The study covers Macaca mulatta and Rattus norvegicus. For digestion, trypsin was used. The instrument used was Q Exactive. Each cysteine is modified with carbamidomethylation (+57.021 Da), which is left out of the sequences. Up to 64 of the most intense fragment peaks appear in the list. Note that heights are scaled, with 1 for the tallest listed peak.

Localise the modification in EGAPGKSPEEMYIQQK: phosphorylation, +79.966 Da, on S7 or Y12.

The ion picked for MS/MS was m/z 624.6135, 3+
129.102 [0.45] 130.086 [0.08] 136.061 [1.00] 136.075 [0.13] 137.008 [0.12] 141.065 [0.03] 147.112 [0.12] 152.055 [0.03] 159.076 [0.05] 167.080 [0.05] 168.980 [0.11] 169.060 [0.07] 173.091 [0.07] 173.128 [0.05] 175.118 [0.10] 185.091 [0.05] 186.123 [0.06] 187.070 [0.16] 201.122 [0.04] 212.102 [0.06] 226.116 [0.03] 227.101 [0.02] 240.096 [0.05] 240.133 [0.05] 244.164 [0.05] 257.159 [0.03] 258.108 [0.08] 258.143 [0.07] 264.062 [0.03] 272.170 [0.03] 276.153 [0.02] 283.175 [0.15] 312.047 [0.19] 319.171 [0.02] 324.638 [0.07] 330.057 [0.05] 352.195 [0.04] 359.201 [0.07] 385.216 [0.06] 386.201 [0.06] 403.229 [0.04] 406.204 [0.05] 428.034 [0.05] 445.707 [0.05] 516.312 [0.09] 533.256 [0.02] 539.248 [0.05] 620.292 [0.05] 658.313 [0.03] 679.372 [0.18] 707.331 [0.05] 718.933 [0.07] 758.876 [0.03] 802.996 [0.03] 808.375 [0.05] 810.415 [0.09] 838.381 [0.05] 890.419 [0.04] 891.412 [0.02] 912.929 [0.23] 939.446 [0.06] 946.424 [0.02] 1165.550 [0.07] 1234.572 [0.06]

So it is S7: EGAPGKS(ph)PEEMYIQQK. Evidence: y(5) at 679.372, y(6) at 810.415 and y(9) at 1165.550. Fits S7. Does not fit Y12.

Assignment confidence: 99%
Labelled peaks: [(129.102, "y(1)-H2O"), (679.372, "y(5)"), (187.070, "b(2)"), (283.175, "internal-PGK"), (136.075, "immonium Y"), (147.112, "y(1)"), (516.312, "y(4)"), (810.415, "y(6)"), (130.086, "y(1)-NH3"), (258.108, "b(3)"), (258.143, "y(2)-NH3"), (169.060, "b(2)-H2O"), (1165.550, "y(9)"), (1234.572, "y(10)-H3PO4"), (386.201, "y(3)-NH3"), (385.216, "y(3)-H2O"), (240.096, "b(3)-H2O"), (159.076, "a(2)"), (403.229, "y(3)"), (257.159, "y(2)-H2O"), (758.876, "y(13)-H3PO4++"), (226.116, "internal-GAP")]